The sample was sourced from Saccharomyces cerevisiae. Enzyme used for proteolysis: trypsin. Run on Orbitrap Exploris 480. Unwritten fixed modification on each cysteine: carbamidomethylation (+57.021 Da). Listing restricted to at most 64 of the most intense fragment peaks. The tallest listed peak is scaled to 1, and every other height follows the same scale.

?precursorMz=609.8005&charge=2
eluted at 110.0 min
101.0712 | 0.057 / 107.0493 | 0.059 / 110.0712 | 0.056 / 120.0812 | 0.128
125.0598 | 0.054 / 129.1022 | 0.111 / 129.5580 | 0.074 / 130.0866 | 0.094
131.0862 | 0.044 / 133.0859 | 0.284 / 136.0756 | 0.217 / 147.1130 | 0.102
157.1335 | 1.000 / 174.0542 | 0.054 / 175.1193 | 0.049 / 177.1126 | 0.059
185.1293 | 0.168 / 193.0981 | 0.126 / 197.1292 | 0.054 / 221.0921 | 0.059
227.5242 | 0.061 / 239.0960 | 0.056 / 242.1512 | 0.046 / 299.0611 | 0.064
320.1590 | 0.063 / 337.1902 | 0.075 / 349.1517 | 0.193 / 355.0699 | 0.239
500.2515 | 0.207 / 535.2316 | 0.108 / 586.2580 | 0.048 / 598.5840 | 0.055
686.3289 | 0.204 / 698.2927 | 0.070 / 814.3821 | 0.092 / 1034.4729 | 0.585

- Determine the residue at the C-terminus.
  K, lysine.

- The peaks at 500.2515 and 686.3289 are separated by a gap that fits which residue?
  The gap is 186.0774, which matches tryptophan (W), residue mass 186.0793.

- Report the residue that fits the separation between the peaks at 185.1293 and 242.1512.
  Here the gap is 57.0219, a match for glycine (G) with its residue mass of 57.0215.

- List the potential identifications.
  * AIGYQWYW[Trp->Kynurenin]K (prob. 0.90)

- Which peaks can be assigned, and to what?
  147.1130	y1
337.1902	y2
500.2515	y3
686.3289	y4
814.3821	y5
1034.4729	y7
185.1293	b2
242.1512	b3
129.1022	y1-H2O
130.0866	y1-NH3
320.1590	y2-NH3
157.1335	a2
193.0981	int GY-CO
221.0921	int GY
349.1517	int GYQ
535.2316	int GYQW
101.0712	immonium Q
136.0756	immonium Y

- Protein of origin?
  Cytochrome c oxidase subunit 2 (COX2, P00410), residues 119 to 127.